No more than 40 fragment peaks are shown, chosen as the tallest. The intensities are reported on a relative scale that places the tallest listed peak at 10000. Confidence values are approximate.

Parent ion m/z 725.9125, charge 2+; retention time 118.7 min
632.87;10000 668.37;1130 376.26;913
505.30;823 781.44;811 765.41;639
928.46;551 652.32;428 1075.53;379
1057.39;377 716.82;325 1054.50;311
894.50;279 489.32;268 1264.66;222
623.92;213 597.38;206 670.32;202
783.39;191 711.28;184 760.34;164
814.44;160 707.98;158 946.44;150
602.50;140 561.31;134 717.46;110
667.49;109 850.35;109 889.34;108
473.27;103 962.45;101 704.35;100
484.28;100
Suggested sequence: SVPLC(cam)ILYEK(tmt)
Probability: 0.99
Mods: carbamidomethylation on C5 and a TMT 6/10/11-plex tag on K10
Monoisotopic mass: 1449.8104 Da
Bonds covered: 7 of 9
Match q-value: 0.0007
Protein's organism: Homo sapiens
Neutral mass: 1449.810 Da
Stretches of unproven order: S1-V2, P3-L4
Peak identities:
y1 376.26
y2 505.30
y8-H2O(2+) 623.92
y8(2+) 632.87
b6-H2O 652.32
y3 668.37
b6 670.32
precursor-H2O(2+) 716.82
b7-H2O 765.41
y4 781.44
b7 783.39
y5 894.50
b8-H2O 928.46
b8 946.44
y6 1054.50
b9-H2O 1057.39
b9 1075.53
y8 1264.66

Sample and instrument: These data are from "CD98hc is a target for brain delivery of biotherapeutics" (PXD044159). The sample under study is from Homo sapiens. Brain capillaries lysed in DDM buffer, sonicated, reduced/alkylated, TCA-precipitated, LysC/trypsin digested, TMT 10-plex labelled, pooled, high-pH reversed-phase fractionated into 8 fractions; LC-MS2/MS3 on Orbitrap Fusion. Digestion: trypsin. Note that the data were acquired on Orbitrap Fusion with CID fragmentation. MS2 resolution: low (0.5 m/z tolerance).